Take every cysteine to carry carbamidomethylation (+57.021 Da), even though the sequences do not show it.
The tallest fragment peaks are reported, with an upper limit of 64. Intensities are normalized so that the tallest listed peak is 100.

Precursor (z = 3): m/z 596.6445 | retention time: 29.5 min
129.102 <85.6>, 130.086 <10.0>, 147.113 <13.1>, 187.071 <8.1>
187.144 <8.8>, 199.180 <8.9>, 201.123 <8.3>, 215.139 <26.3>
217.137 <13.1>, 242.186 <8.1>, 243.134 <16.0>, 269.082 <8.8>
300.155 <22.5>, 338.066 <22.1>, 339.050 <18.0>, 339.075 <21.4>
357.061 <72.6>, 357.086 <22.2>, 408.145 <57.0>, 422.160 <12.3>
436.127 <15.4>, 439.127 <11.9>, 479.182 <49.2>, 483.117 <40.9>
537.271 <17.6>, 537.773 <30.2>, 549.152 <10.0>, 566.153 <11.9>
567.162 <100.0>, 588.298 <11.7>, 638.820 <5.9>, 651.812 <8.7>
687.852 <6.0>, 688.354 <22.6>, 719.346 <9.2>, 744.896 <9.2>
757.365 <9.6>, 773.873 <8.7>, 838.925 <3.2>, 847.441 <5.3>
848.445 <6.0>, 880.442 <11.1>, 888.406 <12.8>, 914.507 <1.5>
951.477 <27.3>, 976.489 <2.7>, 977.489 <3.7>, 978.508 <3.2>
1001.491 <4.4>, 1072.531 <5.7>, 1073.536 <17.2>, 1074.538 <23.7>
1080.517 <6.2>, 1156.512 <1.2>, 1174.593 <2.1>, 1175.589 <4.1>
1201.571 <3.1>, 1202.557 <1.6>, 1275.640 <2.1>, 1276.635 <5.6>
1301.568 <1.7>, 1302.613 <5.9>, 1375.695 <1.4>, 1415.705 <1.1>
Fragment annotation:
y1-H2O 129.10
y1-NH3 130.09
y1 147.11
b2 242.19
y11^2 651.81
y6 757.37
y13^2 773.87
y7 888.41
y8 1001.49
y9 1072.53
y10 1201.57
y11 1302.61
y12 1415.71
Interpretation: LKMLTEAIMHDCVVK
Confidence: 0.90
Lower-ranked matches: none in contention
Formula: C77H134N20O22S3
Monoisotopic mass: 1786.9144 Da
Intensity explained: 18%
Backbone bonds with an ion: 9 of 14
Neutral mass: 1786.912 Da

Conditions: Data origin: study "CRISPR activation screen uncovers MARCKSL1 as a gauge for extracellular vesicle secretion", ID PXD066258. Taxonomy: Homo sapiens. Protease used: trypsin. The fragmentation method was HCD.